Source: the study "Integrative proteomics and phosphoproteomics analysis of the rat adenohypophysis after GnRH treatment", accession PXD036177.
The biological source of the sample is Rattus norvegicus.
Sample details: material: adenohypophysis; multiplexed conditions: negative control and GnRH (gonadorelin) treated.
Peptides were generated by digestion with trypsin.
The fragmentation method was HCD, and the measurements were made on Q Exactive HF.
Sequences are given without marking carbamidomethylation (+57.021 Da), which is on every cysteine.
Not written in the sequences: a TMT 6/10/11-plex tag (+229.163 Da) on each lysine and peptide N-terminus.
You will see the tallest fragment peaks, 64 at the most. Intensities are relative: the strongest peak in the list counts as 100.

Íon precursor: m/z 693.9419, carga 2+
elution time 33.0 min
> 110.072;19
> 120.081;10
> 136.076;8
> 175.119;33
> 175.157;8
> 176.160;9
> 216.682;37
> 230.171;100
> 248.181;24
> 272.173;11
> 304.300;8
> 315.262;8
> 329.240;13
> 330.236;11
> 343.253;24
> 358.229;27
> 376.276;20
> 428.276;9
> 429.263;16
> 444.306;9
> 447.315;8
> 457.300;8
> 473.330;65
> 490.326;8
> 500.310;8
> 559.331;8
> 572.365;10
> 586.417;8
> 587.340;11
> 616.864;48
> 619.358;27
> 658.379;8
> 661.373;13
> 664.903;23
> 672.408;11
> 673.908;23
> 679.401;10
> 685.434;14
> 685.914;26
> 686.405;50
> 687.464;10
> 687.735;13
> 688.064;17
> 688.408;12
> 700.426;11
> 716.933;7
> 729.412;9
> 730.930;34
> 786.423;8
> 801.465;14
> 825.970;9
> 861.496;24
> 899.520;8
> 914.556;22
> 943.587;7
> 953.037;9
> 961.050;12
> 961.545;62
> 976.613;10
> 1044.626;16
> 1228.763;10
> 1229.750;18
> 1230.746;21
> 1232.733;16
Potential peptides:
1. ITGAQTLPK - high
Error: +3.2 ppm
Share of listed intensity explained: 29%
Protein: Volume-regulated anion channel subunit LRRC8D (Lrrc8d, Q5U308)
Protein's organism: Rattus norvegicus
Measured neutral mass: 1385.869 Da
Order not fixed by the main ion series: G3-A4
Labelled peaks: 230.171 -> intact tag; 315.262 -> a(1); 343.253 -> b(1); 376.276 -> y(1); 444.306 -> b(2); 473.330 -> y(2); 572.365 -> b(4); 586.417 -> y(3); 685.434 -> precursor-NH3(2+); 687.464 -> y(4); 700.426 -> b(5); 801.465 -> b(6); 914.556 -> b(7); 943.587 -> y(7); 1044.626 -> y(8)
Likely also present: QAASAASTSVKPIFSR/3 at m/z 693.74, with 175.119 -> y(1); 587.340 -> b(4); 619.358 -> y(5); 658.379 -> b(5); 729.412 -> b(6); 976.613 -> y(6)